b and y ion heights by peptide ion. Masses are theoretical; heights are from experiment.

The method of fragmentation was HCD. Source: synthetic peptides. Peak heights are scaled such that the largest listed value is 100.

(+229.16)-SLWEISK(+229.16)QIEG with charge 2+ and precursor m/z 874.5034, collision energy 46
317.20,92% b1
430.29,75% b2
616.37,42% b3
651.89,8% b7++
716.41,4% y10++
745.41,100% b4
803.48,6% y5
858.49,23% b5
890.51,14% y6
945.52,10% b6
1003.60,4% y7
1132.64,3% y8

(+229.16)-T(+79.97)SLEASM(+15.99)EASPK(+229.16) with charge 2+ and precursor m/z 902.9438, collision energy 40
376.28,18% y1
411.18,12% b1
473.33,100% y2
498.22,3% b2
560.36,25% y3
611.30,5% b3
631.40,18% y4
740.34,7% b4
760.44,9% y5
811.38,2% b5
898.41,1% b6
994.51,2% y7
1065.54,2% y8

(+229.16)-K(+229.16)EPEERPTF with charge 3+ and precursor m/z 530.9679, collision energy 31
166.09,13% y1
267.13,6% y2
294.22,11% b1++
358.74,100% b2++
364.19,18% y3
407.27,5% b3++
438.22,4% y7++
471.79,51% b4++
520.29,14% y4
536.31,49% b5++
614.36,15% b6++
649.33,32% y5
875.43,77% y7
1004.47,10% y8

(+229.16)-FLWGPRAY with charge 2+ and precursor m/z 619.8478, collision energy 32
377.24,50% b1
490.32,50% b2
493.79,100% b6++
529.31,25% b7++
563.29,25% y5
676.40,50% b3
733.42,75% b4
749.37,50% y6
862.46,50% y7

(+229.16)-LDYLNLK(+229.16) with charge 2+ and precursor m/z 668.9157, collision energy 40
343.25,23% b1
376.28,43% y1
458.28,100% b2
489.36,21% y2
603.40,32% y3
621.34,40% b3
716.49,15% y4
734.43,25% b4
848.47,36% b5
879.55,23% y5
961.56,11% b6
994.58,16% y6

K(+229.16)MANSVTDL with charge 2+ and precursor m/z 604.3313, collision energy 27
132.10,12% y1
247.13,40% y2
348.18,76% y3
381.21,51% b5++
430.75,44% b6++
481.27,49% b7++
489.31,21% b2
538.78,24% b8++
560.34,39% b3
674.39,34% b4
761.42,46% b5
860.49,100% b6
961.53,11% b7

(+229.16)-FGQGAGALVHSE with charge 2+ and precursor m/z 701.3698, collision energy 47
148.06,2% y1
235.09,3% y2
372.15,10% y3
377.24,17% b1
434.26,14% b2
562.32,22% b3
619.34,40% b4
690.38,31% b5
747.40,100% b6
818.44,69% b7
931.52,14% b8
1030.59,1% b9

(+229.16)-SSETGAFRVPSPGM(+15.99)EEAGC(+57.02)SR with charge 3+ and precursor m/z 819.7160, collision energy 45
175.12,89% y1
262.15,33% y2
317.20,38% b1
404.23,26% b2
422.18,9% y3
478.18,6% y8++
479.20,23% y4
533.28,96% b3
550.24,63% y5
582.81,6% b9++
631.34,4% b10++
634.32,28% b4
674.86,17% b11++
679.28,32% y6
691.35,91% b5
751.89,20% b13++
762.38,100% b6
808.33,24% y7
825.41,4% b14++
909.45,34% b7

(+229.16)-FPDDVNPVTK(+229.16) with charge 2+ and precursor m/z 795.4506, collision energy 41
376.28,48% y1
377.24,95% b1
474.29,3% b2
477.32,68% y2
576.39,11% y3
589.32,36% b3
607.33,2% y9++
673.44,100% y4
704.35,100% b4
787.49,21% y5
803.41,14% b5
886.56,8% y6
917.46,30% b6
1001.58,6% y7
1014.51,5% b7
1113.58,3% b8
1116.61,2% y8
1213.66,12% y9

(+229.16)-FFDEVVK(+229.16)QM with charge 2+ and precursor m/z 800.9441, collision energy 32
377.24,51% b1
524.31,21% b2
635.37,41% y3
639.33,100% b3
662.39,71% b7++
726.42,78% b8++
734.44,34% y4
833.51,19% y5
867.45,49% b5
962.55,87% y6
966.51,44% b6
1077.58,28% y7
1224.65,61% y8

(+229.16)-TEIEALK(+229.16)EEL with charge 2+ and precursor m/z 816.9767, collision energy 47
132.10,1% y1
331.22,37% b1
460.26,100% b2
573.34,32% b3
622.39,2% b7++
702.39,66% b4
747.45,13% y4
773.42,41% b5
860.53,5% y5
886.51,11% b6
931.57,3% y6
1060.61,4% y7
1173.69,1% y8

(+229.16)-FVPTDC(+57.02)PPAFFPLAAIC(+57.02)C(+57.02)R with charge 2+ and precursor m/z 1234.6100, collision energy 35
175.12,6% y1
335.15,2% y2
377.24,100% b1
476.31,87% b2
495.18,4% y3
608.26,4% y4
674.41,4% b4
679.30,6% y5
750.34,6% y6
760.38,9% y13++
789.43,44% b5
949.47,14% b6
960.48,25% y8
1046.52,3% b7
1107.54,12% y9
1214.61,3% b9
1254.61,7% y10
1325.65,5% y11
1361.68,5% b10
1422.70,14% y12
1508.74,5% b11
1519.75,28% y13
1679.79,29% y14
1794.81,3% y15
1895.86,2% y16
1992.91,21% y17